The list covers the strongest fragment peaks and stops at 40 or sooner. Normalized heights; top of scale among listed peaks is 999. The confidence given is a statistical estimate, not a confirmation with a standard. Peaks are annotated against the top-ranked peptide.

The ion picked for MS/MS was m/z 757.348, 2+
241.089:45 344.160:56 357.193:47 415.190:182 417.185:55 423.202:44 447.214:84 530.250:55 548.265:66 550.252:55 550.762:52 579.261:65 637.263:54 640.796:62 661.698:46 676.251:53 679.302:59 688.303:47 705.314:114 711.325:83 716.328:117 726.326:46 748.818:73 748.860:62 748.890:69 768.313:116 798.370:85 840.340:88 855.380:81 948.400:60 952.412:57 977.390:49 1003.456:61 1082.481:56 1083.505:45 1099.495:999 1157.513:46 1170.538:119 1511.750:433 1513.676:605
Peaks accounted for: y4 = 447.214, y5 = 548.265, y6 = 711.325, y7 = 798.370, y10 = 1099.495, y10(2+) = 550.252, y11 = 1170.538, b3 = 344.160, b4 = 415.190, b7 = 716.328, y5-H2O = 530.250, y10-NH3 = 1082.481, y12-H2O(2+) = 640.796, b9-H2O = 948.400, p-NH3(2+) = 748.818, p = 1513.676
Matches:
1. (+57.02)-TGQAPGFSYTDANK - 0.35

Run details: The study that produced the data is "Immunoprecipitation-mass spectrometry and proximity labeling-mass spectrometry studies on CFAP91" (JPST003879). Organism: Mus musculus. The peptides come from proteins digested with trypsin.